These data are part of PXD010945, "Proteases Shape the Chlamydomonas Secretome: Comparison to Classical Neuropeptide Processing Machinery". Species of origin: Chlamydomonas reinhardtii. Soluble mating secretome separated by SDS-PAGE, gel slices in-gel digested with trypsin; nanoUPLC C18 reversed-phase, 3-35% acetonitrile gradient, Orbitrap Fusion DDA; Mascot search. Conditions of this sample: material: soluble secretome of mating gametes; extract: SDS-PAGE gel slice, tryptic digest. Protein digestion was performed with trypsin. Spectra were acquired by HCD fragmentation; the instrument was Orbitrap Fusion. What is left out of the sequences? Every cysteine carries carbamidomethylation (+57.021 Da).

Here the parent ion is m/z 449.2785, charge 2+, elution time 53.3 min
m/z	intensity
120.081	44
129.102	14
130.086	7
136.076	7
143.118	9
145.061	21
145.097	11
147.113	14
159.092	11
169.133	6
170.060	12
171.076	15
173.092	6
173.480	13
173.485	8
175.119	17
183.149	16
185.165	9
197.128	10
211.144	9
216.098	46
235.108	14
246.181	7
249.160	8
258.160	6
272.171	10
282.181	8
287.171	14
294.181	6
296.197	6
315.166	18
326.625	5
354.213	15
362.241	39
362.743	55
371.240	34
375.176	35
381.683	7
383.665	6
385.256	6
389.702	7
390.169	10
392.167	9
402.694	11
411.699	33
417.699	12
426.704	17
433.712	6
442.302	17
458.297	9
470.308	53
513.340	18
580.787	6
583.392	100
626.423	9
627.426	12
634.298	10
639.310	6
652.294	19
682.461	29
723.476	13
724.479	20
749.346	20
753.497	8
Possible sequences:
1. SGAVIVPVR (0.99)
Elemental formula: C40H72N12O11 | Calculated monoisotopic mass: 896.5444 Da | Error: -2.1 ppm | Backbone bonds with an ion: 6 of 8 | Source protein: Aminotransferase class I/classII large domain-containing protein (CHLRE_01g034050v5, A0A2K3E6X1) | Taxon: Chlamydomonas reinhardtii | Neutral mass: 896.542 Da
Fragment matches: 583.392: y5; 470.308: y4; 216.098: b3; 371.240: y3; 682.461: y6; 145.061: b2; 315.166: b4; 175.119: y1; 354.213: y3-NH3; 287.171: a4; 753.497: y7; 296.197: int VPV